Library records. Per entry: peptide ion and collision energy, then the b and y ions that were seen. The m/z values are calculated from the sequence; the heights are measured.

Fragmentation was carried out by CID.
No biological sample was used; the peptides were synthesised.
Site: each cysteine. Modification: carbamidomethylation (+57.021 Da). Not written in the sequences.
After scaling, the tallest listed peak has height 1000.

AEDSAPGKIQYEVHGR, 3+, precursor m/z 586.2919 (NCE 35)
[175.12,3] y1
[185.10,6] y3^2
[201.09,47] b2
[232.14,10] y2
[234.64,4] y4^2
[299.16,3] y5^2
[316.11,36] b3
[369.20,29] y3
[380.69,14] y6^2
[403.15,17] b4
[435.22,9] b9^2
[444.72,5] y7^2
[468.27,32] y4
[474.18,91] b5
[499.25,7] b10^2
[501.26,15] y8^2
[565.31,13] y9^2
[571.24,10] b6
[580.78,17] b11^2
[593.82,10] y10^2
[597.31,26] y5
[628.26,2] b7
[642.35,1000] y11^2
[645.30,12] b12^2
[677.86,78] y12^2
[721.38,200] y13^2
[756.35,5] b8
[760.37,41] y6
[763.37,16] b14^2
[778.89,591] y14^2
[791.88,3] b15^2
[843.42,9] y15^2
[869.44,8] b9
[888.43,12] y7
[997.49,6] b10
[1001.52,6] y8
[1129.61,1] y9
[1160.56,2] b11
[1283.69,1] y11
[1289.60,2] b12
[1388.67,1] b13

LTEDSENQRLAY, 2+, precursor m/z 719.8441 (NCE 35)
[215.14,15] b2
[253.12,65] y2
[344.18,10] b3
[366.20,25] y3
[447.23,1] y7^2
[459.21,56] b4
[490.74,5] y8^2
[522.30,179] y4
[537.25,172] b9^2
[546.24,34] b5
[548.26,3] y9^2
[593.79,282] b10^2
[612.78,78] y10^2
[629.31,1000] b11^2
[650.36,68] y5
[663.30,37] y11^2
[675.28,25] b6
[764.40,122] y6
[789.33,24] b7
[893.45,57] y7
[917.38,37] b8
[980.48,108] y8
[1073.49,116] b9
[1095.51,86] y9
[1186.57,135] b10
[1224.55,62] y10
[1257.61,33] b11
[1325.60,4] y11

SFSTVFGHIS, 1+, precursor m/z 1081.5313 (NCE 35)
[322.14,1] b3
[356.19,31] y3
[413.21,50] y4
[423.19,2] b4
[522.26,7] b5
[560.28,109] y5
[659.35,28] y6
[669.32,5] b6
[726.35,9] b7
[760.40,23] y7
[847.43,44] y8
[863.40,521] b8
[976.49,1000] b9
[994.50,15] y9

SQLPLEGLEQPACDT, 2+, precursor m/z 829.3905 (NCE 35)
[235.09,6] y2
[329.18,54] b3
[395.12,3] y3
[426.23,5] b4
[539.32,13] b5
[563.21,46] y5
[668.36,111] b6
[691.27,85] y6
[725.38,42] b7
[820.31,1000] y7
[838.47,39] b8
[933.40,18] y8
[967.51,127] b9
[990.42,44] y9
[1095.57,294] b10
[1119.46,48] y10
[1192.62,6] b11
[1263.66,26] b12
[1329.60,80] y12
[1423.69,32] b13
[1442.68,6] y13

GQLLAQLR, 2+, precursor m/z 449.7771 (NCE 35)
[175.12,175] y1
[186.09,571] b2
[244.15,46] y4^2
[288.20,210] y2
[299.17,611] b3
[357.24,232] y6^2
[412.26,524] b4
[416.26,303] y3
[421.27,379] y7^2
[483.29,167] b5
[487.30,893] y4
[600.38,1000] y5
[611.35,111] b6
[713.47,966] y6
[724.44,122] b7

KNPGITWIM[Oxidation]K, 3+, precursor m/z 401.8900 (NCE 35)
[147.11,73] y1
[170.60,15] b3^2
[199.11,40] b4^2
[243.15,69] b2
[255.66,63] b5^2
[294.15,148] y2
[297.16,462] y4^2
[306.18,564] b6^2
[340.20,16] b3
[347.68,1000] y5^2
[397.22,78] b4
[399.22,3] b7^2
[407.23,171] y3
[432.74,60] y7^2
[455.76,147] b8^2
[481.26,48] y8^2
[510.30,639] b5
[529.28,211] b9^2
[538.28,72] y9^2
[593.31,557] y4
[611.35,187] b6
[694.36,262] y5
[797.43,16] b7
[807.44,3] y6
[864.46,2] y7

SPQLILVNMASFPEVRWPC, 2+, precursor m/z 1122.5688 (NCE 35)
[426.23,13] b4
[462.18,48] y3
[539.32,45] b5
[589.28,14] y9^2
[618.28,366] y4
[624.80,13] y10^2
[652.40,48] b6
[690.32,10] y11^2
[717.35,114] y5
[747.34,16] y12^2
[751.47,80] b7
[796.87,23] y13^2
[846.39,44] y6
[853.41,26] y14^2
[865.51,48] b8
[891.98,18] b16^2
[909.96,18] y15^2
[943.45,1000] y7
[985.02,59] b17^2
[996.55,117] b9
[1030.53,66] y17^2
[1033.55,78] b18^2
[1067.59,243] b10
[1079.05,114] y18^2
[1090.51,271] y8
[1154.62,81] b11
[1177.55,253] y9
[1248.58,107] y10
[1301.69,172] b12
[1379.62,54] y11
[1493.67,128] y12
[1527.79,35] b14
[1592.73,51] y13
[1626.86,164] b15
[1705.82,44] y14
[1782.96,74] b16
[1818.90,13] y15
[1969.04,96] b17

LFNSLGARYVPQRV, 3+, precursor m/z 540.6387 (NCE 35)
[250.15,18] y4^2
[261.16,62] b2
[274.19,4] y2
[375.20,23] b3
[381.22,11] y6^2
[402.25,16] y3
[430.24,11] b8^2
[459.27,18] y7^2
[462.23,54] b4
[499.30,175] y4
[523.30,324] y9^2
[561.31,123] b10^2
[575.32,16] b5
[579.84,65] y10^2
[598.37,17] y5
[623.36,125] y11^2
[632.34,4] b6
[680.38,1000] y12^2
[703.38,14] b7
[753.91,68] y13^2
[761.43,15] y6
[859.48,3] b8
[988.57,1] y8
[1022.54,4] b9
[1045.59,1] y9
[1121.61,2] b10

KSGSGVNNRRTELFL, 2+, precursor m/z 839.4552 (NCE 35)
[273.16,6] b3
[279.17,26] y2
[360.19,14] b4
[392.25,5] y3
[417.21,13] b5
[516.28,53] b6
[521.30,10] y4
[528.79,55] b10^2
[579.31,60] b11^2
[622.34,67] y5
[630.32,138] b7
[631.35,47] y10^2
[643.83,465] b12^2
[659.86,63] y11^2
[700.37,193] b13^2
[703.38,101] y12^2
[731.89,220] y13^2
[744.36,120] b8
[773.91,1000] b14^2
[775.41,664] y14^2
[778.45,202] y6
[900.46,102] b9
[934.55,40] y7
[1048.59,26] y8
[1056.57,29] b10
[1157.61,6] b11
[1162.63,19] y9
[1261.70,4] y10
[1286.66,4] b12
[1318.72,9] y11
[1399.74,4] b13
[1405.75,2] y12
[1462.78,2] y13
[1549.81,7] y14

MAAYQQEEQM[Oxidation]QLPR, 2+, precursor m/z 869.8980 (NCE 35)
[272.17,392] y2
[274.12,50] b3
[385.26,216] y3
[437.19,36] b4
[513.31,177] y4
[565.24,72] b5
[587.78,9] y9^2
[651.81,58] y10^2
[660.35,229] y5
[693.30,105] b6
[733.34,260] y11^2
[768.86,158] y12^2
[788.41,229] y6
[804.38,49] y13^2
[822.35,114] b7
[917.45,293] y7
[951.39,88] b8
[1046.49,337] y8
[1079.45,115] b9
[1174.55,353] y9
[1226.48,119] b10
[1302.61,183] y10
[1354.54,221] b11
[1465.67,19] y11
[1467.62,1000] b12
[1536.71,12] y12
[1564.68,24] b13
[1607.75,2] y13